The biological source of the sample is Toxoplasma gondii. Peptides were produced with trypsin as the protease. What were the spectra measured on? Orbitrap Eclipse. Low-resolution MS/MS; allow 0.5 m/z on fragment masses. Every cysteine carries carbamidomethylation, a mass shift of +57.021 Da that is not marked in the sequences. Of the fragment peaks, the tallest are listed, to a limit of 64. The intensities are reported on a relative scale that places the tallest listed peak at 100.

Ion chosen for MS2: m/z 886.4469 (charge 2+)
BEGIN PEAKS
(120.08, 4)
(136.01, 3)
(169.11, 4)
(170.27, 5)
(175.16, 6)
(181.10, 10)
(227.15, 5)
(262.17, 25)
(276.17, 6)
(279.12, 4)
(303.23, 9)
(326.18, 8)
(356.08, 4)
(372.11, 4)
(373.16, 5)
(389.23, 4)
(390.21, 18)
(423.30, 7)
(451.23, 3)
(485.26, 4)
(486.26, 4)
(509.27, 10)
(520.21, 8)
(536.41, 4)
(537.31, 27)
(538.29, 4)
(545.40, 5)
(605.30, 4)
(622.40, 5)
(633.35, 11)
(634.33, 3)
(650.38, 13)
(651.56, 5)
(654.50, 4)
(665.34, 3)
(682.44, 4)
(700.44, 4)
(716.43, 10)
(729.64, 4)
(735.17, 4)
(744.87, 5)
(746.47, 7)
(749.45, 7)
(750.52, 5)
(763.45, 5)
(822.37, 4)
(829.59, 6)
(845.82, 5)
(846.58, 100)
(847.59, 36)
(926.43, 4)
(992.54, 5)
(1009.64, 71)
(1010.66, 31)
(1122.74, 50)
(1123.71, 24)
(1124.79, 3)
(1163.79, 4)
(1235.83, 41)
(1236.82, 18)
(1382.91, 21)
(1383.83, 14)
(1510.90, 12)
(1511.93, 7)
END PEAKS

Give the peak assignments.
- 175.16: y1
- 303.23: y2
- 545.40: y4
- 749.45: y6
- 846.58: y7
- 1009.64: y8
- 1122.74: y9
- 1235.83: y10
- 1382.91: y11
- 1510.90: y12
- 262.17: b2
- 390.21: b3
- 537.31: b4
- 650.38: b5
- 763.45: b6
- 926.43: b7
- 992.54: y8-NH3
- 372.11: b3-H2O
- 373.16: b3-NH3
- 520.21: b4-NH3
- 633.35: b5-NH3
- 746.47: b6-NH3
- 509.27: a4
- 622.40: a5
- 120.08: imm(F)
- 538.29: b4 13C
- 634.33: b5-NH3 13C
- 651.56: b5 13C
- 847.59: y7 13C
- 1010.66: y8 13C
- 1123.71: y9 13C
- 1236.82: y10 13C
- 1383.83: y11 13C
- 1511.93: y12 13C

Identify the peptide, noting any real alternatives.
NM(+15.99)QFLLYPGFLEQR, probability 99%